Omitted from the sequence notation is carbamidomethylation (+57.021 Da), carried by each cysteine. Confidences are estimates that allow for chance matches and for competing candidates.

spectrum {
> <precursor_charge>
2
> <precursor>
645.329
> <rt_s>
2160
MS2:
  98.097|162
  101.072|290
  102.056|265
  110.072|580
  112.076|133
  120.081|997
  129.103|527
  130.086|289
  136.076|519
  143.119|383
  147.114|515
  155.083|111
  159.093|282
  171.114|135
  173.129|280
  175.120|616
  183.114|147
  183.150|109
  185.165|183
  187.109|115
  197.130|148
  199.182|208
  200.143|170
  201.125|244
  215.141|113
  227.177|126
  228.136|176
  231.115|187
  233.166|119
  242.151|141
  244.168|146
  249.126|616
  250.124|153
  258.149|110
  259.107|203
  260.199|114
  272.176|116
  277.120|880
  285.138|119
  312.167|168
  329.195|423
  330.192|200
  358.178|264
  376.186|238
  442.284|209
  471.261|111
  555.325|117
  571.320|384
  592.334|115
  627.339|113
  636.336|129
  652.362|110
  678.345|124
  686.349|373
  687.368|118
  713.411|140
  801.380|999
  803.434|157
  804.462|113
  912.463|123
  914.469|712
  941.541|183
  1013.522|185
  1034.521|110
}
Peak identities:
102.056 a1
120.081 Imm-F
155.083 int PG
175.120 y1
249.126 a2
259.107 b2-H2O
277.120 b2
312.167 y3-NH3
329.195 y3
358.178 b3-H2O
376.186 b3
442.284 y4
471.261 b4-H2O
571.320 y5
686.349 y6
801.380 y7
914.469 y8
1013.522 y9
Match: EFVLN(+0.98)DELPGR - 99%
Modifications: deamidation on N5; Bond coverage: 8 of 10; Protein's organism: Homo sapiens; Neutral mass: 1288.643 Da

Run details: Sample organism: Homo sapiens. Digestion enzyme: trypsin. Which instrument and fragmentation? Q Exactive HF and HCD.